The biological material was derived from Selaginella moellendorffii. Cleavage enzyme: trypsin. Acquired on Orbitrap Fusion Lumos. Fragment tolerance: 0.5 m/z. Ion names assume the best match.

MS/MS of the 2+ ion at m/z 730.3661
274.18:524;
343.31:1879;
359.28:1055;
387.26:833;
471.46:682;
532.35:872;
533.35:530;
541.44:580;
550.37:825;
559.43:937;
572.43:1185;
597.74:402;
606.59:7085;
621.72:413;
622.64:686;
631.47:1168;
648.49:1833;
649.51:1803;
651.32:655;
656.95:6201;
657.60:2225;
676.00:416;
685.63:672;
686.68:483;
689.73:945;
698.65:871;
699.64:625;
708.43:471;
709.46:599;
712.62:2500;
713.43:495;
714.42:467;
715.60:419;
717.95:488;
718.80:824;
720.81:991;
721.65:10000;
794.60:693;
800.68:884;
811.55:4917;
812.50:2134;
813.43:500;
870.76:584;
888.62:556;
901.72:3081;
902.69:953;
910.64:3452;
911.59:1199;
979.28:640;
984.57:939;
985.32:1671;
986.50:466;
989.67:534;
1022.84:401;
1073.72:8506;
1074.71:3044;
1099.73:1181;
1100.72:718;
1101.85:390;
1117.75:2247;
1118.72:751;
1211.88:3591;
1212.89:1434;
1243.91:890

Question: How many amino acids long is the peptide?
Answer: 13 amino acid residues.

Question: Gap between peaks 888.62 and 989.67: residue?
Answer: It works out to 101.05, which fits threonine (T) (residue mass 101.05).

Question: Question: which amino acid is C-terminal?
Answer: R (arginine).

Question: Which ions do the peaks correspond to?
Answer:
y3 343.31
y4 471.46
b5-H2O 541.44
b5 559.43
y5 572.43
y11++ 606.59
y12++ 656.95
y6 685.63
precursor-H2O++ 721.65
y7 800.68
b8-H2O 870.76
b8 888.62
y8 901.72
y8 isotope 902.69
b9 989.67
b10-H2O 1099.73
b10 1117.75
b10 isotope 1118.72
y11 1211.88
y11 isotope 1212.89

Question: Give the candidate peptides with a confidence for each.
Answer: M[+15.9949]TPNVTDITQPAR
Confidence in the match: high

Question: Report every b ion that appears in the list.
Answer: b5, b8, b9 and b10.

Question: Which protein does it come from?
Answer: dihydropyrimidine dehydrogenase (NADP(+)) (SELMODRAFT_80950, D8QYS2), residues 214 to 226.